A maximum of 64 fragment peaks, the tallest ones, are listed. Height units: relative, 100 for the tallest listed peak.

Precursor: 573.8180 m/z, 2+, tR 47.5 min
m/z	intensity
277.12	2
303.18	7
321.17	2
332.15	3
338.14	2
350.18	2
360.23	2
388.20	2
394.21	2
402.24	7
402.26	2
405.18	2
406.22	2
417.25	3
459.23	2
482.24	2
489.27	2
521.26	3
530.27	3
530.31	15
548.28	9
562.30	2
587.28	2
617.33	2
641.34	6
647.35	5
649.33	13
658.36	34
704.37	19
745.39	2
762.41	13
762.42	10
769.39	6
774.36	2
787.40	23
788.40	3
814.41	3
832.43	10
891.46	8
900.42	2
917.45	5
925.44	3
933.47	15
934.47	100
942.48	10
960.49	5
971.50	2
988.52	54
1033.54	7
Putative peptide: LVFEQQVQR 0.99
Modified residues: none | Mass error: +1.9 ppm | Bond coverage: 7 of 8 | Neutral mass: 1145.621 Da | Order not shown by the fragments: Q8-R9
Assigned peaks: 277.12 [internal FE], 303.18 [y2], 321.17 [y5-NH3^2], 360.23 [b3], 394.21 [y6^2], 402.24 [y3], 459.23 [y7-NH3^2], 489.27 [b4], 530.31 [y4], 617.33 [b5], 641.34 [y5-NH3], 658.36 [y5], 745.39 [b6], 769.39 [y6-H2O], 787.40 [y6], 917.45 [y7-NH3], 934.47 [y7], 1033.54 [y8]
Likely interfering peptide: DAQQGVMELR, charge 2, m/z 573.78; its peaks: 417.25 [y3], 548.28 [y4], 647.35 [y5], 704.37 [y6], 832.43 [y7], 960.49 [y8]

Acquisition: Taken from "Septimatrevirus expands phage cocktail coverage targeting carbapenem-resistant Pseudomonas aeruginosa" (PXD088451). The protein sample was treated with trypsin for digestion. The peptides were measured on timsTOF HT.